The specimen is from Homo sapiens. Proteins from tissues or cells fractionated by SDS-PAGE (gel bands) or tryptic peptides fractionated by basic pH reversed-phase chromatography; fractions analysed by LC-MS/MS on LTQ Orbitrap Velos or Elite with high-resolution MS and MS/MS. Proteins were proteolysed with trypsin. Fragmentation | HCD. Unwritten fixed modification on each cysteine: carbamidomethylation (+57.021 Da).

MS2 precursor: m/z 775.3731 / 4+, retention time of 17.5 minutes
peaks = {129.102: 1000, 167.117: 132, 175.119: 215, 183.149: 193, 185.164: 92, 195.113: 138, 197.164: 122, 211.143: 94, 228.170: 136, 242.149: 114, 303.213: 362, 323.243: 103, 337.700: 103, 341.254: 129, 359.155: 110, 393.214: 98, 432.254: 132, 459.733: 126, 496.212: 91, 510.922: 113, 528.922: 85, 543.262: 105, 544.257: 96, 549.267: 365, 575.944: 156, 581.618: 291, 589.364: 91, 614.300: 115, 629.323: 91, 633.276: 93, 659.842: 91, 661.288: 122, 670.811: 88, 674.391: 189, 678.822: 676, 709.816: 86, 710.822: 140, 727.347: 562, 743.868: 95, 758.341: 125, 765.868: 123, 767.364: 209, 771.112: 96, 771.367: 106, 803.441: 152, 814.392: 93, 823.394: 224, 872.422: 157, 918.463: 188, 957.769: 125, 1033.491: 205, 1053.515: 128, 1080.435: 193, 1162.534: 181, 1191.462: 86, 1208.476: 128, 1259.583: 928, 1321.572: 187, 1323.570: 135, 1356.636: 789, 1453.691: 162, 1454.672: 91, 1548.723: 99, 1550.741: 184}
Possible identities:
1) KVIQWCTHHKDDPPPPEDDENKEKR (confidence 0.99)
Chemical formula: C133H204N40O44S | Explained intensity: 66% | Source protein: S-phase kinase-associated protein 1 (SKP1, P63208) | Residues: 57-81 | Organism: Homo sapiens | Measured neutral mass: 3097.463 Da | Stretches of unproven order: K1-V2, Q4-K10, N21-K22
Peak identities: 1259.583 y10, 1356.636 y11, 678.822 y11^2, 727.347 y12^2, 549.267 b13^3, 303.213 y2, 581.618 b14^3, 823.394 b13^2, 175.119 y1, 767.364 y13-NH3^2, 1033.491 y8, 674.391 y5, 918.463 y7, 1550.741 y13, 1162.534 y9, 1453.691 y12, 803.441 y6, 195.113 int(PP), 228.170 b2, 432.254 y3, 167.117 int(PP-CO), 341.254 b3, 459.733 y7^2, 957.769 y23^3, 765.868 b12-H2O^2, 242.149 int(IQ), 359.155 int(KDD), 771.367 p-NH3^4+i, 337.700 y5^2, 323.243 b3-H2O, 1548.723 b12, 393.214 y6-H2O^2, 771.112 p-NH3^4, 211.143 b2-NH3, 814.392 b13-H2O^2, 496.212 int(HKDD), 659.842 b10^2